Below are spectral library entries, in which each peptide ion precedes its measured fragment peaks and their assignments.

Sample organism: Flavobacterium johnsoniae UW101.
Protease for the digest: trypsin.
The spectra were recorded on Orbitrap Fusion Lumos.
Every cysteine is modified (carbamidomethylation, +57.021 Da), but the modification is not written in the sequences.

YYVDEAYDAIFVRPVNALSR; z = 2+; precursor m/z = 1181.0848
BEGIN PEAKS
mz:175.117 int:19 [y1]
mz:185.127 int:3 [int AI]
mz:215.101 int:3 [int VD]
mz:245.075 int:4 [int DE]
mz:299.137 int:30 [a2]
mz:316.112 int:6 [int DEA]
mz:327.132 int:23 [b2]
mz:350.132 int:3 [int AYD]
mz:375.231 int:3 [y3]
mz:378.163 int:4 [int YVD]
mz:408.137 int:3
mz:415.180 int:3 [int VDEA]
mz:446.270 int:4 [y4]
mz:479.173 int:5 [int DEAY]
mz:541.226 int:7 [b4]
mz:543.284 int:3 [y5-17]
mz:560.309 int:3 [y5]
mz:578.239 int:4
mz:579.837 int:4 [y10^2]
mz:636.378 int:3 [y11^2]
mz:662.891 int:4 [y12-18^2]
mz:670.267 int:4 [b5]
mz:671.897 int:100 [y12^2]
mz:696.280 int:3
mz:720.900 int:3 [y13-17^2]
mz:721.398 int:3 [y13-17^2 iso1]
mz:729.409 int:5 [y13^2]
mz:741.302 int:6 [b6]
mz:756.431 int:37 [y7]
mz:810.940 int:5 [y14^2]
mz:846.458 int:12 [y15^2]
mz:846.959 int:14 [y15^2 iso1]
mz:878.480 int:3
mz:895.504 int:13 [y8-17]
mz:901.974 int:7 [y16-18^2]
mz:910.979 int:51 [y16^2]
mz:959.978 int:3 [y17-17^2]
mz:968.494 int:4 [y17^2]
mz:994.572 int:12 [y9-17]
mz:1018.027 int:3 [y18^2]
mz:1090.431 int:3 [b9]
mz:1098.637 int:4
mz:1100.061 int:3
mz:1116.647 int:3
mz:1141.638 int:27 [y10-17]
mz:1158.665 int:3 [y10]
mz:1169.674 int:4
mz:1172.082 int:10 [prec-18^2]
mz:1172.581 int:17 [prec-17^2]
mz:1186.686 int:4
mz:1254.720 int:11 [y11-17]
mz:1282.746 int:6
mz:1300.764 int:2
mz:1325.760 int:10 [y12-17]
mz:1342.786 int:4 [y12]
mz:1397.777 int:3
mz:1440.783 int:12 [y13-17]
mz:1603.843 int:8 [y14-17]
mz:1604.848 int:9 [y14-17 iso1]
mz:1605.775 int:3
mz:1606.748 int:4
mz:1674.875 int:6 [y15-17]
mz:1803.926 int:3 [y16-17]
mz:1918.942 int:4 [y17-17]
END PEAKS
How sure: high

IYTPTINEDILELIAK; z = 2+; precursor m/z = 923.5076
BEGIN PEAKS
mz:150.501 int:11
mz:158.381 int:11
mz:164.658 int:12
mz:169.133 int:17
mz:171.112 int:35 [int TP-28]
mz:181.096 int:26 [int TP-18]
mz:184.718 int:12
mz:187.143 int:23 [int TI-28]
mz:194.160 int:12
mz:197.127 int:21 [int TI-18]
mz:199.107 int:49 [int TP]
mz:215.137 int:17 [int TI]
mz:218.149 int:48 [y2]
mz:235.626 int:13
mz:244.652 int:12
mz:249.159 int:100 [a2]
mz:265.117 int:33 [int YT]
mz:277.153 int:64 [b2]
mz:302.508 int:17
mz:331.232 int:23 [y3]
mz:359.119 int:18 [int NED]
mz:366.211 int:21
mz:378.201 int:27 [b3]
mz:409.218 int:43
mz:426.245 int:46
mz:472.202 int:28 [int INED]
mz:583.121 int:18
mz:670.298 int:44 [int PTINED]
mz:686.439 int:30 [y6]
mz:714.328 int:22
mz:786.420 int:14
mz:799.526 int:20 [y7]
mz:914.551 int:27 [y8]
mz:934.751 int:14
mz:950.394 int:13
mz:1025.513 int:22
mz:1061.845 int:23
mz:1157.635 int:65 [y10]
mz:1270.709 int:26 [y11]
mz:1468.806 int:29 [y13]
END PEAKS
How sure: high

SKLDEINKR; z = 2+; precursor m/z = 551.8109
BEGIN PEAKS
mz:110.070 int:7
mz:129.101 int:69
mz:146.059 int:2
mz:147.112 int:2
mz:171.112 int:3
mz:173.091 int:2
mz:175.118 int:12 [y1]
mz:183.076 int:2
mz:197.164 int:3
mz:198.122 int:6 [b2-18]
mz:199.107 int:3 [b2-17]
mz:216.133 int:29 [b2]
mz:219.075 int:4
mz:225.097 int:3
mz:229.117 int:2 [int LD]
mz:234.143 int:2
mz:241.153 int:1
mz:243.144 int:2 [int NK]
mz:266.123 int:2
mz:270.180 int:6
mz:290.112 int:1
mz:294.146 int:2
mz:294.180 int:2
mz:303.212 int:2 [y2]
mz:311.206 int:11 [b3-18]
mz:329.217 int:12 [b3]
mz:337.161 int:2
mz:342.194 int:4
mz:358.159 int:2 [int LDE]
mz:369.697 int:1
mz:385.207 int:1
mz:387.707 int:2 [y6^2]
mz:400.228 int:2 [y3-17]
mz:417.254 int:6 [y3]
mz:435.242 int:1 [y7-18^2]
mz:444.247 int:14 [b4]
mz:450.244 int:1
mz:490.758 int:1
mz:508.296 int:10 [y8^2]
mz:510.757 int:1
mz:519.761 int:3
mz:530.338 int:13 [y4]
mz:533.254 int:1
mz:533.758 int:1
mz:542.806 int:6 [prec-18^2]
mz:546.322 int:1
mz:555.275 int:1 [b5-18]
mz:573.284 int:2 [b5]
mz:641.368 int:2 [y5-18]
mz:659.380 int:30 [y5]
mz:683.378 int:8
mz:686.370 int:2 [b6]
mz:756.393 int:2 [y6-18]
mz:757.380 int:3 [y6-17]
mz:774.405 int:65 [y6]
mz:844.425 int:1
mz:869.479 int:3 [y7-18]
mz:870.464 int:5 [y7-17]
mz:887.488 int:100 [y7]
mz:897.471 int:1
mz:901.454 int:3
mz:928.507 int:2 [b8]
END PEAKS
How sure: high

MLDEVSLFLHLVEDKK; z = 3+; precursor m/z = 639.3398
BEGIN PEAKS
mz:156.353 int:7
mz:172.114 int:29
mz:177.722 int:6
mz:178.219 int:12
mz:178.996 int:7
mz:217.081 int:16 [int DE-28]
mz:217.136 int:100 [a2]
mz:223.154 int:7
mz:229.117 int:10 [int LD]
mz:231.544 int:7
mz:245.076 int:28 [int DE]
mz:245.131 int:12 [b2]
mz:252.152 int:8
mz:275.207 int:27 [y2]
mz:310.291 int:6
mz:344.143 int:11 [int DEV]
mz:347.226 int:8
mz:358.160 int:8 [int LDE]
mz:360.155 int:11 [b3]
mz:380.200 int:8
mz:434.747 int:8 [y7^2]
mz:463.789 int:9
mz:532.239 int:9
mz:594.287 int:10
mz:611.362 int:13
mz:618.340 int:11 [y5]
mz:714.416 int:12 [y12^2]
mz:731.428 int:15 [y6]
mz:782.657 int:8
mz:835.459 int:9
mz:836.945 int:13
mz:842.669 int:7
mz:868.482 int:26 [y7]
mz:981.568 int:21 [y8]
mz:1128.633 int:18 [y9]
mz:1328.747 int:17 [y11]
mz:1397.700 int:9
END PEAKS
How sure: high

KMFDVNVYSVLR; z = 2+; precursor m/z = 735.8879
BEGIN PEAKS
mz:129.101 int:100
mz:135.935 int:3
mz:136.075 int:4 [imm Y]
mz:152.276 int:4
mz:157.108 int:4 [y1-18]
mz:157.197 int:4
mz:159.607 int:3
mz:162.453 int:4
mz:167.117 int:12
mz:175.118 int:26 [y1]
mz:184.143 int:6
mz:199.107 int:8
mz:214.118 int:9 [int VN]
mz:225.105 int:15
mz:243.115 int:6 [b2-17]
mz:251.120 int:8
mz:260.142 int:8 [b2]
mz:263.101 int:8 [int FD]
mz:271.175 int:9 [y2-17]
mz:284.451 int:4
mz:286.409 int:4
mz:288.201 int:7 [y2]
mz:332.159 int:5
mz:389.200 int:10 [b3-18]
mz:394.143 int:8 [int MFD]
mz:407.208 int:6 [b3]
mz:474.303 int:9 [y4]
mz:476.210 int:5 [int FDVN]
mz:501.861 int:4
mz:522.237 int:9 [b4]
mz:528.561 int:4
mz:621.301 int:5 [b5]
mz:637.365 int:30 [y5]
mz:772.595 int:5
mz:833.451 int:6 [y7-17]
mz:838.438 int:18
mz:850.474 int:63 [y7]
mz:949.542 int:74 [y8]
mz:1001.500 int:14
mz:1064.567 int:54 [y9]
mz:1211.635 int:97 [y10]
mz:1235.624 int:5
mz:1342.673 int:62 [y11]
END PEAKS
How sure: high

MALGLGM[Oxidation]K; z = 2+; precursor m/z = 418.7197
BEGIN PEAKS
mz:101.070 int:2
mz:104.052 int:74 [imm M]
mz:120.080 int:2
mz:127.086 int:2
mz:129.101 int:15 [y1-18]
mz:130.068 int:39
mz:130.085 int:3 [y1-17]
mz:143.117 int:3 [int LG-28]
mz:147.112 int:12 [y1]
mz:157.133 int:9 [int AL-28]
mz:158.063 int:7
mz:171.112 int:7 [int LG]
mz:175.089 int:100 [a2]
mz:175.118 int:4
mz:177.085 int:2
mz:185.102 int:3
mz:185.128 int:3 [int AL]
mz:203.084 int:59 [b2]
mz:205.063 int:4 [int GM[Oxidation]]
mz:212.139 int:4
mz:228.133 int:8 [int GLG]
mz:230.149 int:10 [y2-64]
mz:242.149 int:5 [int ALG]
mz:271.147 int:3
mz:272.115 int:2
mz:276.136 int:2 [y2-18]
mz:283.175 int:3
mz:287.170 int:28 [y3-64]
mz:294.147 int:11 [y2]
mz:296.117 int:5
mz:311.170 int:5
mz:316.168 int:5 [b3]
mz:320.158 int:3
mz:327.237 int:3
mz:329.181 int:2
mz:351.168 int:29 [y3]
mz:372.164 int:8
mz:375.168 int:6 [int GLGM[Oxidation]]
mz:381.169 int:21
mz:396.259 int:3
mz:400.254 int:17 [y4-64]
mz:412.252 int:2
mz:422.238 int:5
mz:424.254 int:5
mz:430.252 int:3
mz:439.264 int:2
mz:457.275 int:77 [y5-64]
mz:460.256 int:3
mz:464.251 int:11 [y4]
mz:485.270 int:2
mz:486.235 int:2
mz:488.281 int:2
mz:495.290 int:3
mz:521.272 int:54 [y5]
mz:543.335 int:3
mz:552.347 int:5
mz:559.224 int:3
mz:570.358 int:83 [y6-64]
mz:598.200 int:4
mz:614.373 int:3
mz:623.383 int:4
mz:634.356 int:33 [y6]
mz:641.394 int:57 [y7-64]
mz:705.392 int:25 [y7]
END PEAKS
How sure: high